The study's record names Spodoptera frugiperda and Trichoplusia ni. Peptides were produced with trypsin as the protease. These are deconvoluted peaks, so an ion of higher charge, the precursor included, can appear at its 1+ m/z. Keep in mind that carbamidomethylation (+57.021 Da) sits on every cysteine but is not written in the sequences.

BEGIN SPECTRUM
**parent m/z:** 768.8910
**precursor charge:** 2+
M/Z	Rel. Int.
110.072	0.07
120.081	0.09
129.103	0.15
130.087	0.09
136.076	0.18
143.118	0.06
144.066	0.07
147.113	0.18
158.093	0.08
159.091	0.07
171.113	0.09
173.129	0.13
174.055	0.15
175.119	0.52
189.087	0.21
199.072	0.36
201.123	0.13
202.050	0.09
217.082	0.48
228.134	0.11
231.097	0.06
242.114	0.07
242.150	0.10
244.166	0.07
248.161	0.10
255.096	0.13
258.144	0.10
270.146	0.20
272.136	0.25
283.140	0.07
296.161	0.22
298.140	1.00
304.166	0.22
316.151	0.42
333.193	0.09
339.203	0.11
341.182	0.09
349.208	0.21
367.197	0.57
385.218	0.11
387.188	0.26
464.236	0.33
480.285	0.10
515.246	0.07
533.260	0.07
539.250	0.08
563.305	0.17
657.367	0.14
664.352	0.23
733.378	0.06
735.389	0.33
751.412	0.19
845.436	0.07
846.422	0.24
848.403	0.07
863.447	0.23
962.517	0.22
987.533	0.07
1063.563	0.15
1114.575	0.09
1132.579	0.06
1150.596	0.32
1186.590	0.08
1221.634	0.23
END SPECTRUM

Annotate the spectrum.
y1 147.113, y2 248.161, y3 349.208, y4 464.236, y5 563.305, y6 664.352, y7 735.389, y8 863.447, y9 962.517, y10 1063.563, y11 1150.596, y12 1221.634, b2 217.082, b3 316.151, b4 387.188, y1-H2O 129.103, y1-NH3 130.087, y8-H2O 845.436, y8-NH3 846.422, y11-H2O 1132.579, b2-H2O 199.072, b3-H2O 298.140, a2 189.087, int. VA-CO 143.118, int. VA 171.113, int. TV-CO 173.129, int. TV 201.123, int. VQ 228.134, int. VAS 258.144

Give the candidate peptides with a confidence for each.
DTVASTVQATVDTTK (confidence 0.99)

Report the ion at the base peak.
m/z 298.140 is b3-H2O: the first 3 residues (DTV), charge 1+ after loss of water.

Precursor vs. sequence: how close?
The error is -0.3 ppm relative to the theoretical m/z of 768.8912.